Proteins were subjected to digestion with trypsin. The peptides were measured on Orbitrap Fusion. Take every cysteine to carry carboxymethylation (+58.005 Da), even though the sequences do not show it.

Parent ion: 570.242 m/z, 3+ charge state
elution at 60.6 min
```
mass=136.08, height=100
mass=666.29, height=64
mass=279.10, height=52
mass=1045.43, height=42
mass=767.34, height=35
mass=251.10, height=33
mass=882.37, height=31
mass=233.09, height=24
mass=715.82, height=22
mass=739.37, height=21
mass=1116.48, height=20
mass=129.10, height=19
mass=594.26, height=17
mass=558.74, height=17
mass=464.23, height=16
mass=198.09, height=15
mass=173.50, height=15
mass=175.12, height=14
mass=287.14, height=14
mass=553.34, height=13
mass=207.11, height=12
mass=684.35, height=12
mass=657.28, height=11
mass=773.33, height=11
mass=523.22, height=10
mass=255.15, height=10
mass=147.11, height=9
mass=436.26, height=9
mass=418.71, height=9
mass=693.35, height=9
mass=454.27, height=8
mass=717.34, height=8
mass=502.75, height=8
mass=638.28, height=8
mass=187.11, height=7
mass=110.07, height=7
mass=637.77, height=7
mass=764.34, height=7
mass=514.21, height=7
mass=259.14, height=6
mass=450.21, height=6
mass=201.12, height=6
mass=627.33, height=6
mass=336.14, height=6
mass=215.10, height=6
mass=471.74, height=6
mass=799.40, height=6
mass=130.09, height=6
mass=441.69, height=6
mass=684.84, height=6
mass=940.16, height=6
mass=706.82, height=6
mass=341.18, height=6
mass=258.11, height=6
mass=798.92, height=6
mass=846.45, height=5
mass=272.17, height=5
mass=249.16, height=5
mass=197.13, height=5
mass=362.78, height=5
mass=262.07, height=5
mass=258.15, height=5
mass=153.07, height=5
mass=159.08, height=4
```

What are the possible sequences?
YDVGSAAYDTSDKCR
Estimated confidence: 99%

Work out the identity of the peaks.
175.12 (y(1)+), 336.14 (y(2)+), 464.23 (y(3)+), 666.29 (y(5)+), 767.34 (y(6)+), 882.37 (y(7)+), 441.69 (y(7)++), 1045.43 (y(8)+), 523.22 (y(8)++), 1116.48 (y(9)+), 558.74 (y(9)++), 594.26 (y(10)++), 637.77 (y(11)++), 715.82 (y(13)++), 773.33 (y(14)++), 279.10 (b(2)+), 514.21 (y(8)-H2O++), 657.28 (y(12)-H2O++), 706.82 (y(13)-H2O++), 251.10 (a(2)+), 159.08 (SA internal), 187.11 (DV-CO internal), 215.10 (DV internal), 287.14 (GSAA internal), 136.08 (immonium Y)

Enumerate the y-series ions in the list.
y1, y2, y3, y5, y6, y7, y8, y9, y10, y11, y13 and y14.

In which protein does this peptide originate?
Synaptojanin-2 (SYNJ2, O15056), residues 782 to 796.

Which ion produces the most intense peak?
Ion immonium Y is the peak at m/z 136.08: the immonium ion of tyrosine.